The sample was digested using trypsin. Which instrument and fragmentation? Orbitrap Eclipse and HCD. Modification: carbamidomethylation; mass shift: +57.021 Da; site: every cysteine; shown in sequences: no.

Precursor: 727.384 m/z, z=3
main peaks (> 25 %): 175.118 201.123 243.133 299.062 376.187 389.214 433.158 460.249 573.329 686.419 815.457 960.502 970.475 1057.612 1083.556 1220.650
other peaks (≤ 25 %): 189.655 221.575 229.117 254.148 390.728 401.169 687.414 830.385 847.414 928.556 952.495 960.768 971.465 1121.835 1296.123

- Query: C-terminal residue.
  Arginine (R).

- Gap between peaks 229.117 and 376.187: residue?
  The interval measures 147.070 and matches phenylalanine (F), residue mass 147.068.

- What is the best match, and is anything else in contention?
  LDFLETQLYELEILAVDR
Chance of being right: 0.99

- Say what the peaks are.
  175.118: y1, 389.214: y3, 460.249: y4, 573.329: y5, 686.419: y6, 815.457: y7, 928.556: y8, 1220.650: y10, 229.117: b2, 376.187: b3, 847.414: b7, 960.502: b8, 830.385: b7-17, 201.123: a2, 243.133: int LE

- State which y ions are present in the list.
  y1, y3, y4, y5, y6, y7, y8 and y10.

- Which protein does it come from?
  Protocadherin Fat 1 isoform X1 (Fat1, A0A9J7F397), residues 211 to 228 (other genes whose proteins hold it: 1).